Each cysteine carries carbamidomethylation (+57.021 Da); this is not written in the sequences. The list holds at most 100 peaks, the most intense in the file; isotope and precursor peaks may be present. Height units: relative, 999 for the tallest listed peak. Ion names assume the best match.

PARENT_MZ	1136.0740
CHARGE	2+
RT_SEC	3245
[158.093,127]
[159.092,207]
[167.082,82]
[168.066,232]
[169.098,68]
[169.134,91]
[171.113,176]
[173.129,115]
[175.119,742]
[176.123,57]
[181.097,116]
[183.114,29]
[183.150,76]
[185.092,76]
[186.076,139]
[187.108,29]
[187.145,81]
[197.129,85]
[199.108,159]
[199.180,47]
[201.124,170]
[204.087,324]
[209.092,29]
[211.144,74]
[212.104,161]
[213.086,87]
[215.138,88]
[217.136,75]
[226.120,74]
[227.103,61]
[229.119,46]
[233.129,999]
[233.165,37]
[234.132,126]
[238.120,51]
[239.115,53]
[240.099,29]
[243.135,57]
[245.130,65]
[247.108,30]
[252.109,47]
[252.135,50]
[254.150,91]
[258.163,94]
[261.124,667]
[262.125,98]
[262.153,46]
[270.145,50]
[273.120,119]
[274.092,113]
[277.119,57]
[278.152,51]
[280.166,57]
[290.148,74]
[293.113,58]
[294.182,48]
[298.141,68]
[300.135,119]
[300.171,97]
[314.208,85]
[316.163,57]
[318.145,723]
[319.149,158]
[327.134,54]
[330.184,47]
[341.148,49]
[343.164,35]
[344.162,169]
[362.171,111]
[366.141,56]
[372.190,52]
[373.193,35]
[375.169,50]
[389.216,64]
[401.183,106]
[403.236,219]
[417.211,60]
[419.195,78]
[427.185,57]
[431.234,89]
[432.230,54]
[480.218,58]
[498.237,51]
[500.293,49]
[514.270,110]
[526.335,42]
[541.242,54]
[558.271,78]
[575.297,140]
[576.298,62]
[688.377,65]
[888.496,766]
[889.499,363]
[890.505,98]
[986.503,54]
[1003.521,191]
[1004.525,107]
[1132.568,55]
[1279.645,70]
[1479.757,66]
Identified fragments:
m/z 158.093: y1-NH3
m/z 159.092: W immonium
m/z 171.113: internal GI
m/z 173.129: internal TV-CO
m/z 175.119: y1
m/z 176.123: y1 iso1
m/z 181.097: internal PT-H2O
m/z 183.114: internal TV-H2O
m/z 187.145: internal IT-CO
m/z 197.129: internal IT-H2O
m/z 199.108: internal PT
m/z 201.124: internal TV
m/z 215.138: internal IT
m/z 233.129: a2
m/z 234.132: a2 iso1
m/z 261.124: b2
m/z 262.125: b2 iso1
m/z 273.120: y2-NH3
m/z 277.119: internal FE
m/z 290.148: y2
m/z 300.171: internal IW
m/z 314.208: internal ITV
m/z 318.145: internal PYG
m/z 319.149: internal PYG iso1
m/z 344.162: b3-H2O
m/z 362.171: b3
m/z 372.190: y3-NH3
m/z 389.216: y3
m/z 401.183: internal WVD
m/z 419.195: internal TPYG
m/z 514.270: internal IWVD
m/z 558.271: y4-NH3
m/z 575.297: y4
m/z 576.298: y4 iso1
m/z 688.377: y5
m/z 888.496: y7
m/z 889.499: y7 iso1
m/z 890.505: y7 iso2
m/z 986.503: y8-NH3
m/z 1003.521: y8
m/z 1004.525: y8 iso1
m/z 1132.568: y9
m/z 1279.645: y10
m/z 1479.757: y12
Peptide call: YPTPYGITVFEN[+0.9840]SIIWVDR
Reliability: high
Modified residues: deamidation on N12 | Theoretical neutral mass: 2270.1259 Da | Error: +3.3 ppm | Intensity explained: 67% | Protein match: Low-density lipoprotein receptor-related protein 2 (LRP2, P98164) | Position in protein: 2277-2295

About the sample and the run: The sample was sourced from Homo sapiens. Sample conditions: material: urinary exosomes. Proteins were proteolysed with trypsin. Frag. method: HCD.